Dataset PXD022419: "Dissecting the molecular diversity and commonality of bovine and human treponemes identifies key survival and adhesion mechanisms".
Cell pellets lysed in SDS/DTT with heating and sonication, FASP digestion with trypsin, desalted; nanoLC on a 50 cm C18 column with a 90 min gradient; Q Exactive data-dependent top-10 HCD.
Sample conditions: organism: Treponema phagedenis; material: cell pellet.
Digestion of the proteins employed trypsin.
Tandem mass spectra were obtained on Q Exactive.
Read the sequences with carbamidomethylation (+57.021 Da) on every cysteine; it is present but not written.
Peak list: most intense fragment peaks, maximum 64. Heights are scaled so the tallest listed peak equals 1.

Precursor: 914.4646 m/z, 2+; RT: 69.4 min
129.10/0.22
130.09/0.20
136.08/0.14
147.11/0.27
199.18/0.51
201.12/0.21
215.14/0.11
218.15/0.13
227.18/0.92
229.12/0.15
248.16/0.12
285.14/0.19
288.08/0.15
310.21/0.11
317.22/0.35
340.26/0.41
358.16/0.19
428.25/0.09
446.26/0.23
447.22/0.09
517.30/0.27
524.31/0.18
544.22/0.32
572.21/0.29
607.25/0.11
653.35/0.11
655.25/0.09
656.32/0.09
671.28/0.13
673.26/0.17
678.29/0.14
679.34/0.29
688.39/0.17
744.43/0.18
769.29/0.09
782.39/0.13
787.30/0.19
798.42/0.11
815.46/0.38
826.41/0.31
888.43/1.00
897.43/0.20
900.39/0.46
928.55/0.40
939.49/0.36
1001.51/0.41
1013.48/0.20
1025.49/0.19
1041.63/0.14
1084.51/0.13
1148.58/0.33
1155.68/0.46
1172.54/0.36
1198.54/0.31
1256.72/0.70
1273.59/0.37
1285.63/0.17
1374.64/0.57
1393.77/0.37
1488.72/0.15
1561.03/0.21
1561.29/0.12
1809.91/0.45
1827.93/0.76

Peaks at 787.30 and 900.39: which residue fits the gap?
Subtraction gives 113.09, which matches the residue mass of leucine or isoleucine (L/I) (113.08).

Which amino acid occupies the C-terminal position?
Residue: lysine (K).

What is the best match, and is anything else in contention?
DGDFHTNLLANLAEGLK
Posterior probability: 99%

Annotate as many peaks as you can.
y1-H2O 129.10, y1-NH3 130.09, y1 147.11, b3 288.08, y3 317.22, y4-H2O 428.25, y4 446.26, y5 517.30, a5 544.22, b5 572.21, b6-H2O 655.25, b12²⁺ 656.32, b6 673.26, y13-H2O²⁺ 688.39, y7 744.43, b7-H2O 769.29, b7 787.30, y8 815.46, b8 900.39, y9 928.55, b9 1013.48, y10 1041.63, b10 1084.51, y11 1155.68, b11 1198.54, y12 1256.72, y13 1393.77, prec 1827.93
Likely co-fragmented peptide: ILLLTTFQDEEYITK, 2+, precursor 914.00. Ions: b2 227.18, y2 248.16, b3 340.26, y4 524.31, y5 653.35, y6 782.39, y8 1025.49, y9 1172.54, y10 1273.59, y11 1374.64